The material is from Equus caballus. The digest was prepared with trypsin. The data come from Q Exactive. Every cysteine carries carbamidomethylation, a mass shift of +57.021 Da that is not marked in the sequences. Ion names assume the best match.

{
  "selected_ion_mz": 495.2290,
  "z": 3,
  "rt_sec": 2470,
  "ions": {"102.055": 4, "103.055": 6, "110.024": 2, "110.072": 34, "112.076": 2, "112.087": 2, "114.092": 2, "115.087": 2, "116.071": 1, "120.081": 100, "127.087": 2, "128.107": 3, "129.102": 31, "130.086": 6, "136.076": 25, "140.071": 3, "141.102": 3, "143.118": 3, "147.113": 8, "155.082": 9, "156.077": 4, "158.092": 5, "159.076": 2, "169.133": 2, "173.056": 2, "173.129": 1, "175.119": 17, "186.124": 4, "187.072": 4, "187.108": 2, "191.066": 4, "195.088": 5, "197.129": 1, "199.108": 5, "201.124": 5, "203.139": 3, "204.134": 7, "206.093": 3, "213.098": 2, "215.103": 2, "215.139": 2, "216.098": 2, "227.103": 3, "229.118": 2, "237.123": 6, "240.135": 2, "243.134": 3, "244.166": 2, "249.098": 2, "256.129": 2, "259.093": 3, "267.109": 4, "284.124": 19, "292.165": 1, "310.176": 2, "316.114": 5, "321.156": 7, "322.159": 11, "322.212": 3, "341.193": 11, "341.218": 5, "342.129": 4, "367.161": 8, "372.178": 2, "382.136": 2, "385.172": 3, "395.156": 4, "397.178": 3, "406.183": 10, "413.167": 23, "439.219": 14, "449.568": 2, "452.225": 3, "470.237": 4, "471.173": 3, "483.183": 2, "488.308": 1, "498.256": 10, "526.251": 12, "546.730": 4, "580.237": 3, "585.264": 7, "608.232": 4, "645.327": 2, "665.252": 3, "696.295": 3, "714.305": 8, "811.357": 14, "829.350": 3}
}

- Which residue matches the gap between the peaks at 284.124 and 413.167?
  Gap: 129.043 | Match: glutamate (E) | Residue mass: 129.043

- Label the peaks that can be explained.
  147.113: y1 +K; 204.134: y2 +G; 341.193: y3 +H; 470.237: y4 +E; 585.264: y5 +D; 714.305: y6 +E; 811.357: y7 +P; 406.183: y7++; 155.082: b2 +PG; 284.124: b3 +E; 413.167: b4 +E; 526.251: b5 +L; 129.102: y1-H2O; 130.086: y1-NH3; 186.124: y2-H2O; 187.108: y2-NH3; 452.225: y4-H2O; 696.295: y6-H2O; 397.178: y7-H2O++; 395.156: b4-H2O; 127.087: a2; 256.129: a3; 385.172: a4; 498.256: a5; 159.076: internal GE-CO; 187.072: internal GE; 195.088: internal HG; 199.108: internal PE-CO; 215.139: internal EL-CO; 227.103: internal PE; 243.134: internal EL; 249.098: internal EH-H2O; 259.093: internal EE; 267.109: internal EH; 316.114: internal GEE; 342.129: internal PED; 372.178: internal EEL; 382.136: internal DEH; 471.173: internal PEDE; 608.232: internal PEDEH; 665.252: internal PEDEHG; 102.055: imm. E; 110.072: imm. H; 120.081: imm. F

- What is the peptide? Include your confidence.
  PGEELFPEDEHGK (near certain)

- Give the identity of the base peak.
  You are looking at imm. F at m/z 120.081, which corresponds to the immonium ion of phenylalanine.